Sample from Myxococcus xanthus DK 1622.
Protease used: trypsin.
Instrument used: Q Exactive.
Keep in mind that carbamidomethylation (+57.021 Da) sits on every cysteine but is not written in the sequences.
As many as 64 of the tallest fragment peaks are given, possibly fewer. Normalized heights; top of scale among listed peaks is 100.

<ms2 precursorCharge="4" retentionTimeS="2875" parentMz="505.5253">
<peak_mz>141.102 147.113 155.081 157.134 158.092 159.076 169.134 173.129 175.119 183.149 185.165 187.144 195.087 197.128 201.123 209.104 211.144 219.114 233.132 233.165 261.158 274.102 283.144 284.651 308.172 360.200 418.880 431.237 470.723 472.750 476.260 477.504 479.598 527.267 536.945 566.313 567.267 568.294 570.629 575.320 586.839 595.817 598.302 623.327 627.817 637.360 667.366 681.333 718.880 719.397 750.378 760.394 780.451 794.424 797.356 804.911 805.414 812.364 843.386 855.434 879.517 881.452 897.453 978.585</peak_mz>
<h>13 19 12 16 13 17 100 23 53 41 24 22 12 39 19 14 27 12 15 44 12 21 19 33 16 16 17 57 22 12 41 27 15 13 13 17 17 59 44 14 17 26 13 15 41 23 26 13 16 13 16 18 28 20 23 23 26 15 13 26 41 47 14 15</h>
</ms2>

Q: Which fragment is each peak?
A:
158.092 y1-NH3
175.119 y1
183.149 a2
211.144 b2
274.102 internal TGD
284.651 y5++
308.172 internal VHA
360.200 y3
431.237 y4
479.598 y13+++
536.945 y15+++
568.294 y5
570.629 y16+++
586.839 y11++
637.360 y12++
667.366 y6
780.451 y7
804.911 y15++
805.414 y15++ 13C
855.434 y16++
879.517 y8
978.585 y9

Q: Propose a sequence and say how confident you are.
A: LPVTGDYTGHVVLVHAQGR
Posterior probability: 99%

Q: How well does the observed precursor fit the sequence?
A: The theoretical value, m/z 505.5247, yields a relative error of +1.2 ppm.

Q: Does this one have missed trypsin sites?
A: No.

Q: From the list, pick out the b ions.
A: b2.